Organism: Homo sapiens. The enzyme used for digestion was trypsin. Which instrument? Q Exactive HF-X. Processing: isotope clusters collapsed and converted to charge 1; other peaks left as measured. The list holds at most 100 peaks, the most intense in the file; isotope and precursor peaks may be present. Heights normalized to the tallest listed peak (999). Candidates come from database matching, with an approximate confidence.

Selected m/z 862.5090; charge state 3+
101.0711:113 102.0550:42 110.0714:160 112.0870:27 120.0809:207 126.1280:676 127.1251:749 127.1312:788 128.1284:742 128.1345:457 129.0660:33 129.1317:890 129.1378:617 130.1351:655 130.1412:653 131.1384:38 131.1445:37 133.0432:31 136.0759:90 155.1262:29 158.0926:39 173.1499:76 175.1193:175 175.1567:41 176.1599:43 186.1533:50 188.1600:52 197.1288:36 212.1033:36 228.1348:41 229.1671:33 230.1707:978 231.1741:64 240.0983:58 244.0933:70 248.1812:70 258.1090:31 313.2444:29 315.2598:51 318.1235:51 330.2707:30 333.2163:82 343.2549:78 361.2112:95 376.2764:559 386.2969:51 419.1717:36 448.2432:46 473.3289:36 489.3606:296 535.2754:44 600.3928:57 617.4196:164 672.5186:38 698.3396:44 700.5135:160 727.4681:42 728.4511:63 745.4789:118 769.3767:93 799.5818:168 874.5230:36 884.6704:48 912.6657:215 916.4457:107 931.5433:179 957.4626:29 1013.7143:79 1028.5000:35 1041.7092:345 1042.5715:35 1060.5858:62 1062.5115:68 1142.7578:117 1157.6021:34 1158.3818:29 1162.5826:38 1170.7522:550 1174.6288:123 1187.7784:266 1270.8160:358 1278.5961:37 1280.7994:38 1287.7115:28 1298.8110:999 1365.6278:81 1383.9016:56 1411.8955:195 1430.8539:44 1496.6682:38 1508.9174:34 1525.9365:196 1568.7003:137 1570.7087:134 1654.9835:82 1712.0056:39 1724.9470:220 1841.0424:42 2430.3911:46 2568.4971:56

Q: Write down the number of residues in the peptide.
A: Peptide length = 16 residues.

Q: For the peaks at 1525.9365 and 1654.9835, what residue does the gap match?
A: Between the peaks lies a gap of 129.0470, matching glutamate (E), for which the residue mass is 129.0426.

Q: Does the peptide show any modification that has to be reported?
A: Yes; a TMT 6/10/11-plex tag on the N-terminus, a TMT 6/10/11-plex tag on K2 and a TMT 6/10/11-plex tag on K16.

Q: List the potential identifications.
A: (tmt)-IK(tmt)VLEEQINEGEQQLK(tmt)
Certainty: 99%

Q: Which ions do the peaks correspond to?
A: y1 376.2764, y2 489.3606, y3 617.4196, y4 745.4789, y5 874.5230, y6 931.5433, y7 1060.5858, y8 1174.6288, y9 1287.7115, b1 343.2549, b2 700.5135, b3 799.5818, b4 912.6657, b5 1041.7092, b6 1170.7522, b7 1298.8110, b8 1411.8955, b9 1525.9365, b10 1654.9835, b11 1712.0056, b12 1841.0424, y3-NH3 600.3928, y4-H2O 727.4681, y4-NH3 728.4511, y7-H2O 1042.5715, y8-NH3 1157.6021, b7-H2O 1280.7994, b9-NH3 1508.9174, a1 315.2598, a2 672.5186, a4 884.6704, a5 1013.7143, a6 1142.7578, a7 1270.8160, a8 1383.9016, int IN 228.1348, int EQ-H2O 240.0983, int NE 244.0933, int EQ 258.1090, imm(Q) 101.0711, imm(E) 102.0550, tag ion 230.1707, reporter 126.1280, reporter 127.1251, reporter 127.1312, reporter 128.1284, reporter 128.1345, reporter 129.1317, reporter 129.1378, reporter 130.1351, reporter 130.1412, reporter 131.1384, reporter 131.1445, tag ion M+1 231.1741

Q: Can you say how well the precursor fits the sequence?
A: Using the theoretical m/z of 862.5088, one obtains an error of +0.3 ppm.

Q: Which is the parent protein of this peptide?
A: Sorting nexin-4 (SNX4, O95219), residues 375 to 390.

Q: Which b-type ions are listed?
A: b1, b2, b3, b4, b5, b6, b7, b8, b9, b10, b11 and b12.